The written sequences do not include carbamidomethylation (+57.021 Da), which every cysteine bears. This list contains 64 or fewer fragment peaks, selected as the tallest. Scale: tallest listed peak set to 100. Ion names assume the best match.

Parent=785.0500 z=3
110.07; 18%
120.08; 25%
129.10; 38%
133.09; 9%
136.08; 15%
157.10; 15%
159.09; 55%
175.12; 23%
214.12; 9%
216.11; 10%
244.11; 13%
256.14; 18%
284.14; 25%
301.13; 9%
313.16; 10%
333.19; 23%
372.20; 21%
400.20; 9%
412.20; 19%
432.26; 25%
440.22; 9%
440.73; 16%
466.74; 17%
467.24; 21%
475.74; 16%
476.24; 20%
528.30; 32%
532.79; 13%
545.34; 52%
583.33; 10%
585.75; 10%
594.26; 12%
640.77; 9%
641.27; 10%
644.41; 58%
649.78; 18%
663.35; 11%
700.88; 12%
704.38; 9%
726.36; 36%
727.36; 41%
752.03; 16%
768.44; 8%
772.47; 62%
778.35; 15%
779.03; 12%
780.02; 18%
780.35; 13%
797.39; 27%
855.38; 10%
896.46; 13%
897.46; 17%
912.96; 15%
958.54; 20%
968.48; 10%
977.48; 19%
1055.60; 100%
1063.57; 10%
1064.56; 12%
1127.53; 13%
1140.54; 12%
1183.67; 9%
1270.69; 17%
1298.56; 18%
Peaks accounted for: imm H 110.07 | a2 129.10 | b2 157.10 | imm W 159.09 | y1 175.12 | b3 214.12 | internal-PW-CO 256.14 | internal-PW 284.14 | internal-GGW 301.13 | y3 333.19 | a4 372.20 | b4 400.20 | internal-QPW 412.20 | y4 432.26 | y9++ 528.30 | y5 545.34 | y10-H2O++ 583.33 | b10++ 585.75 | b11-H2O++ 640.77 | b11-NH3++ 641.27 | y6 644.41 | b11++ 649.78 | y12++ 704.38 | y19+++ 752.03 | y7 772.47 | b14++ 855.38 | y15++ 912.96 | y8 958.54 | y16-H2O++ 968.48 | y16++ 977.48 | y9 1055.60 | y19++ 1127.53 | y11 1270.69 | b11 1298.56
Leading candidate: VGGWECEKHSQPWQVLVASR [good]
Mods: only the fixed ones
Monoisotopic mass: 2352.1433 Da
Protein's organism: Homo sapiens
Neutral mass: 2352.128 Da
Likely co-fragmented peptide: LRAHGQESAIFNEVAPGYFSR/3 at m/z 783.73, with y6 726.36 | y7 797.39 | y8 896.46 | b10 1063.57

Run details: The sample under study is from Homo sapiens. Experimental condition: material: urine; clinical group: healthy; extract: protein fraction (ultrafiltration retentate, digested); fraction: fraction 7-9; method: LC-MS/MS, Q Exactive. Fragmentation used: HCD.